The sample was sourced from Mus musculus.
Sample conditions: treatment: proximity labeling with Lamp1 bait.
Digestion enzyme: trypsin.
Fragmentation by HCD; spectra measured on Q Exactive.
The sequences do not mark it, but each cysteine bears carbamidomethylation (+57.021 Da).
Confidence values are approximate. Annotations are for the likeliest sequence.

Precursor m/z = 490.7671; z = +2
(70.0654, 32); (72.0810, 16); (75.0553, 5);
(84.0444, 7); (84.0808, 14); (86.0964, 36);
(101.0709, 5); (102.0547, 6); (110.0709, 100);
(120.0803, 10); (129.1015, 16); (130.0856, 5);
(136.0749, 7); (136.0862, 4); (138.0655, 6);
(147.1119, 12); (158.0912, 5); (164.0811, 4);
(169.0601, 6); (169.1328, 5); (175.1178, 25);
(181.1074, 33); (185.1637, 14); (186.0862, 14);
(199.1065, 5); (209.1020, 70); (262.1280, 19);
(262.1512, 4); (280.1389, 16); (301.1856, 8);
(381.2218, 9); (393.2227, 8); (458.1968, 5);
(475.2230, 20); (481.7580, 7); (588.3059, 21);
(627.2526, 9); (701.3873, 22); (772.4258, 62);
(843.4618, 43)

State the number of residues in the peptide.
The peptide is 10 residues long.

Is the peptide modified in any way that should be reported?
Yes (deamidation on Q9).

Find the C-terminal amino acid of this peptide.
Arginine (R).

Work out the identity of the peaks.
y1 175.1178; y5 475.2230; y6 588.3059; y7 701.3873; y8 772.4258; y9 843.4618; b2 209.1020; b3 280.1389; b4 393.2227; y1-NH3 158.0912; y5-NH3 458.1968; b3-H2O 262.1280; a2 181.1074; p-H2O²⁺ 481.7580; Imm-L/I 86.0964; Imm-H 110.0709

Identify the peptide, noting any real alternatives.
HAALLGGGQ(deam)R, 95%

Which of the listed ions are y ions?
y1, y5, y6, y7, y8 and y9.

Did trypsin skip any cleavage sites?
No missed cleavages.

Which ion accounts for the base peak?
The annotation at m/z 110.0709 is Imm-H, which stands for the immonium ion of histidine.

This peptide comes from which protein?
Propionyl-CoA carboxylase beta chain, mitochondrial (Pccb, Q99MN9), residues 46 to 55.